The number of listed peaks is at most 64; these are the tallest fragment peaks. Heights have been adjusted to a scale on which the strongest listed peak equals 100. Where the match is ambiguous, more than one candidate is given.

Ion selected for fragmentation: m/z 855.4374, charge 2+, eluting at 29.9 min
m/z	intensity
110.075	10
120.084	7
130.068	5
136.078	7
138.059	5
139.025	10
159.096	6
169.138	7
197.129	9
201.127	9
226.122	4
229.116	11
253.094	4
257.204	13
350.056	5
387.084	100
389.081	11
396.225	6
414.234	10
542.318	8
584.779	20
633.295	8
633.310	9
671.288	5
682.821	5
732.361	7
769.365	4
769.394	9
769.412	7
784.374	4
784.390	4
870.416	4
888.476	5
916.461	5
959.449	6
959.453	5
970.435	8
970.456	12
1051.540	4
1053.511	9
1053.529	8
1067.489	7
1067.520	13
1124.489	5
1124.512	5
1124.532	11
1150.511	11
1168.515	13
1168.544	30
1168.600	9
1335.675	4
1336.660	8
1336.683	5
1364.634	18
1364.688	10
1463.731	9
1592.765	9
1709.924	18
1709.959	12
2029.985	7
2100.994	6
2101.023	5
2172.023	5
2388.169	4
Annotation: 542.318 -> y(5); 769.394 -> b(6); 916.461 -> b(7) +F; 1053.529 -> b(8) +H; 1168.544 -> b(9) +D; 584.779 -> b(9)²⁺; 633.310 -> b(10)²⁺ +P; 1364.688 -> b(11) +V; 1463.731 -> b(12) +V; 732.361 -> b(12)²⁺; 1592.765 -> b(13) +E; 229.116 -> y(2)-H2O
Candidate sequences:
1. TPWLRDFHDPVVEV [99%]
Modified residues: none | Chemical formula: C80H116N20O22 | Calculated mass: 1708.8573 Da | Precursor error: +1.7 ppm | Matched intensity: 22% | Protein match: CMRF35-like molecule 8 (CD300A, Q9UGN4) | Position in protein: 107-120 | Taxon: Homo sapiens

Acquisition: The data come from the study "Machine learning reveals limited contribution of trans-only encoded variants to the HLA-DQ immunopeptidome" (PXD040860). Source organism: Homo sapiens. Sample conditions: run type: fraction series; strain: IHW09084; material: HLA-homozygous B lymphoblastoid cells; medium: RPMI with 15% fetal bovine serum and sodium pyruvate; extract: HLA-DQ-bound peptides (SPVL3 antibody affinity eluate); fraction: RP-HPLC fraction 24. Data were acquired on peptides that had not been treated with a protease. Measurements were performed with TripleTOF 5600 as the instrument.